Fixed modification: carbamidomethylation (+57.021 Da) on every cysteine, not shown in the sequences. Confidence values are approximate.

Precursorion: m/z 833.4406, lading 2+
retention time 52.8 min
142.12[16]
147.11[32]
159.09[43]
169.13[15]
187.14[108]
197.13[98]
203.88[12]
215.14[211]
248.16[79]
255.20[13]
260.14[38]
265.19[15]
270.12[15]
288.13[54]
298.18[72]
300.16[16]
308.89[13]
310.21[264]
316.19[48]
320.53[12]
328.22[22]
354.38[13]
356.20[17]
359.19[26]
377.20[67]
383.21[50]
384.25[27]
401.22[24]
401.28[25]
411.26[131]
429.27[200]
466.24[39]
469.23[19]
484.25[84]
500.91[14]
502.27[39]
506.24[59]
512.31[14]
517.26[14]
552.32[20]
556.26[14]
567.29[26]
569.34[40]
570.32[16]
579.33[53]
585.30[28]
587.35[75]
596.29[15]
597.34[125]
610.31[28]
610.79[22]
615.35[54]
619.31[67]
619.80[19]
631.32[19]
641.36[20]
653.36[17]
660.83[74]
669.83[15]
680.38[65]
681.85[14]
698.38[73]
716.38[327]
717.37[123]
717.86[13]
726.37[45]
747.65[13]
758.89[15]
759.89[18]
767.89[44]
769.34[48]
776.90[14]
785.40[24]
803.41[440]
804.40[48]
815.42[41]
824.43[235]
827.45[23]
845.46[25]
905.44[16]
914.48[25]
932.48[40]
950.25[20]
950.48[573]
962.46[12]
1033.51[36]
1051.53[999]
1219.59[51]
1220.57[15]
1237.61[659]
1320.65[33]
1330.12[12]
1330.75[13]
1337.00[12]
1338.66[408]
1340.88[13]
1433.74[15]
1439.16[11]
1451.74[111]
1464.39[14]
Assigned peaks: 147.11 -> y(1) +K; 248.16 -> y(2) +T; 377.20 -> y(3) +E; 506.24 -> y(4) +E; 716.38 -> y(6) +PL; 803.41 -> y(7) +S; 1051.53 -> y(9) +TF; 1237.61 -> y(10) +W; 619.31 -> y(10)++; 1338.66 -> y(11) +T; 669.83 -> y(11)++; 1451.74 -> y(12) +L; 726.37 -> y(12)++; 776.90 -> y(13)++ +T; 215.14 -> b(2) +LT; 328.22 -> b(3) +L; 429.27 -> b(4) +T; 615.35 -> b(5) +W; 359.19 -> y(3)-H2O; 785.40 -> y(7)-H2O; 517.26 -> y(9)-H2O++; 1219.59 -> y(10)-H2O; 610.31 -> y(10)-H2O++; 610.79 -> y(10)-NH3++; 1320.65 -> y(11)-H2O; 660.83 -> y(11)-H2O++; 1433.74 -> y(12)-H2O; 717.37 -> y(12)-H2O++; 717.86 -> y(12)-NH3++; 767.89 -> y(13)-H2O++; 197.13 -> b(2)-H2O; 310.21 -> b(3)-H2O; 411.26 -> b(4)-H2O; 597.34 -> b(5)-H2O; 698.38 -> b(6)-H2O; 845.46 -> b(7)-H2O; 932.48 -> b(8)-H2O; 187.14 -> a(2); 401.28 -> a(4); 587.35 -> a(5); 824.43 -> precursor-H2O++; 260.14 -> internal TW-CO; 270.12 -> internal TW-H2O; 288.13 -> internal TW; 298.18 -> internal SPL; 316.19 -> internal TLT; 383.21 -> internal LTW-H2O; 401.22 -> internal LTW; 469.23 -> internal PLEE; 502.27 -> internal TLTW; 159.09 -> immonium W
Peptide: LTLTWTFSPLEETK - firm, 99%
Modified residues: none
Formula: C78H120N16O24
Calculated mass: 1664.8661 Da
Precursor error: +0.3 ppm

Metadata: Recorded for this sample: run type: standard. Fragmentation | HCD. Sample: chemically synthesised peptides.